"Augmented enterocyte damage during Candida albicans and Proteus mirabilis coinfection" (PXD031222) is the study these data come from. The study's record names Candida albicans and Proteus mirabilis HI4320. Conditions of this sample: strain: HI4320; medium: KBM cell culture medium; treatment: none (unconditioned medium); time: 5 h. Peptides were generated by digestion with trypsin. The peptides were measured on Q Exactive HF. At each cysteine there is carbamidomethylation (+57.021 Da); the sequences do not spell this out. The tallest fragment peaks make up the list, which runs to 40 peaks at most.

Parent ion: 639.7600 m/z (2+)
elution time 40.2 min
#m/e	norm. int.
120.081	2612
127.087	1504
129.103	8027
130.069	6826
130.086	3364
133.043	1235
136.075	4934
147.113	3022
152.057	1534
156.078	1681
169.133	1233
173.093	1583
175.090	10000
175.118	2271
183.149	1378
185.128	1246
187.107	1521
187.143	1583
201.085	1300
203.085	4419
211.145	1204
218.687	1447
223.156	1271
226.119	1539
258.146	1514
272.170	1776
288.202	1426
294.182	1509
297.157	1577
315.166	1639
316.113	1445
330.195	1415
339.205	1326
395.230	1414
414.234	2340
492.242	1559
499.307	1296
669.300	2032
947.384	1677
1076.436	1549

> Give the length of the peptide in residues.
Peptide length = 10 residues.

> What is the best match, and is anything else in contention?
MAEDYCNTFK [almost certain, 99%]

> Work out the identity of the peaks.
175.090  a2+
129.103  y1-H2O+
136.075  imm Y
203.085  b2+
130.086  y1-NH3+
147.113  y1+
120.081  imm F
669.300  y5+
947.384  y7+
492.242  y4-NH3+
1076.436  y8+
294.182  y2+
316.113  int. AED
395.230  y3+
133.043  imm C(cam)

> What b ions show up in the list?
b2.

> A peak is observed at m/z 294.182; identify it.
You are looking at y2+ at m/z 294.182, which corresponds to the last 2 residues (FK), charge 1+.

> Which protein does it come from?
Exported protein (PMI1454, B4EX89, Proteus mirabilis), residues 26 to 35.

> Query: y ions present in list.
y1, y2, y3, y5, y7 and y8.